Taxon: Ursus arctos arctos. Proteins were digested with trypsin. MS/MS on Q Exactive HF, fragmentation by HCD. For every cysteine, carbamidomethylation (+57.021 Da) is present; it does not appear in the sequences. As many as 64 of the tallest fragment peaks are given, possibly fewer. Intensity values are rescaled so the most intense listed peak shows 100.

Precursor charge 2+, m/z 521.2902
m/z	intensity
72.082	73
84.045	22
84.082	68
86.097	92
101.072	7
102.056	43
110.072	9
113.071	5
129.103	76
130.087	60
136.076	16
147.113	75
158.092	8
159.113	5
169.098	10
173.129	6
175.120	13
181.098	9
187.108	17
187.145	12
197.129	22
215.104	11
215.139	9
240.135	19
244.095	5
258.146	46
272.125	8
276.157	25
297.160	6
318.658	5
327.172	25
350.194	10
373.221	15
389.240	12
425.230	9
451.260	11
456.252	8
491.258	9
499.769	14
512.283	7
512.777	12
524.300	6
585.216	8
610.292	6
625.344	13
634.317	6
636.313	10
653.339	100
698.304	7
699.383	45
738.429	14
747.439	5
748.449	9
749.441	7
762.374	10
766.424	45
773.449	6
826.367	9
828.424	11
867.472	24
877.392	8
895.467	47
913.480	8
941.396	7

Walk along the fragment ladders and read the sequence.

For precursor m/z 521.2902 and charge 2+: neutral mass 1040.566 Da.

y series, reading in from the C-terminus, initial value water plus a proton (19.018):
y1 147.113: +128.095 = K
y2 276.157: +129.044 = E
y3 389.240: +113.083 = L/I
y(n) 773.449: +384.209 = a stretch that the mass alone does not identify
Subtract the last y ion from the whole peptide (MH+): 268.12 = a stretch that the mass alone does not identify

The b series is read from the N-terminus and starts from a proton (1.007):
b(n) 425.230: +424.223 = a stretch that the mass alone does not identify
b(n) 524.300: +99.070 = V
b(n) 653.339: +129.039 = E
b(n) 766.424: +113.085 = L/I
b(n) 895.467: +129.043 = E
Remaining mass between the last b ion and MH+ - H2O: 128.10 = K

Between the cleavages of b 425.230 and y 773.449, by the precursor mass: 156.10 = R

That gives {268.12}RVELEK; these steps do not settle the rest. I and L are not distinguished.

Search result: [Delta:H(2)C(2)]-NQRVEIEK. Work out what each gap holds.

[Delta:H(2)C(2)]-NQ accounts for the 268.12 gap (calc. 268.117).
Its calculated mass is 1040.561 Da, and the precursor gives 1040.566.

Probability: 0.85
Labelled peaks: 72.08 is imm V, 84.05 is imm E-H2O, 84.08 is imm K-NH3, 86.10 is imm L/I, 101.07 is imm Q, 102.06 is imm E, 113.07 is a1, 129.10 is y1-H2O, 130.09 is y1-NH3, 147.11 is y1, 258.15 is y2-H2O, 276.16 is y2, 318.66 is b5-NH3^2+, 327.17 is b5^2+, 389.24 is y3, 425.23 is b3, 451.26 is y7^2+, 512.28 is parent-H2O^2+, 512.78 is parent-NH3^2+, 524.30 is b4, 625.34 is a5, 636.31 is b5-NH3, 653.34 is b5, 738.43 is a6, 766.42 is b6, 773.45 is y6, 867.47 is a7, 895.47 is b7